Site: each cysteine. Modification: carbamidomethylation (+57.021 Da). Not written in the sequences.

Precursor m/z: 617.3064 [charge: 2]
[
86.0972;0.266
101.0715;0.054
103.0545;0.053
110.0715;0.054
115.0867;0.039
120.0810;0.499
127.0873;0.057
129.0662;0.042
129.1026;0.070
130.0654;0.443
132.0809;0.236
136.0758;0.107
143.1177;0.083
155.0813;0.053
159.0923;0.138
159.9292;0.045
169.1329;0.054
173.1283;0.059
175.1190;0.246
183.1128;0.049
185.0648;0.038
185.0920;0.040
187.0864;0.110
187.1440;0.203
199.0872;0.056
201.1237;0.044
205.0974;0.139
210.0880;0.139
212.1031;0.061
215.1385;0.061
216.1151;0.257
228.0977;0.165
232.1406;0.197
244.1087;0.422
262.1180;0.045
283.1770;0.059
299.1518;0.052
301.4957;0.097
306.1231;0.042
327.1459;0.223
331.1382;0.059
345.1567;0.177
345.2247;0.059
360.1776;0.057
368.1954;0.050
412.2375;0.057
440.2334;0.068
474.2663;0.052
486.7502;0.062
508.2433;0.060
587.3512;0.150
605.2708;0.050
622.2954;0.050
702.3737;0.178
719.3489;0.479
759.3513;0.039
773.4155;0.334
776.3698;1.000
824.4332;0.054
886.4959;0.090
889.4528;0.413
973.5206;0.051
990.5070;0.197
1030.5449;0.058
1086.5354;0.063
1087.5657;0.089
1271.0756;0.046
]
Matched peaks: 175.1190 (y1 +R), 232.1406 (y2 +G), 622.2954 (y5 +NFE), 719.3489 (y6 +P), 360.1776 (y6^2+), 776.3698 (y7 +G), 889.4528 (y8 +L), 990.5070 (y9 +T), 244.1087 (b2 +GW), 345.1567 (b3 +T), 605.2708 (y5-NH3), 486.7502 (y9-H2O^2+), 327.1459 (b3-H2O), 440.2334 (b4-H2O), 216.1151 (a2), 127.0873 (int. GP-CO), 155.0813 (int. GP), 187.1440 (int. TL-CO), 212.1031 (int. PN), 215.1385 (int. TL), 86.0972 (L/I immonium), 120.0810 (F immonium), 159.0923 (W immonium)
Leading candidate: GWTLGPNFEGR (99%)
Elemental formula: C56H80N16O16
Calculated monoisotopic mass: 1232.5938 Da
Intensity explained: 57%
Cleavages seen: 7 of 10
Source protein: Pyruvate dehydrogenase E1 component (aceE, A0ABY6I4J5)
Measured neutral mass: 1232.598 Da
Probable co-eluting peptide: FGGSLADLEAVR (2+), giving 205.0974 (b2), 262.1180 (b3), 345.2247 (y3), 474.2663 (y4), 587.3512 (y5), 773.4155 (y7), 886.4959 (y8)

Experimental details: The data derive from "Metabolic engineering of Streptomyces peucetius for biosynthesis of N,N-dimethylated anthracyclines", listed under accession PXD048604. The sample was prepared from Streptomyces peucetius subsp. caesius. Protein cleavage by trypsin. For these measurements the instrument was Q Exactive HF and fragmentation was done by HCD.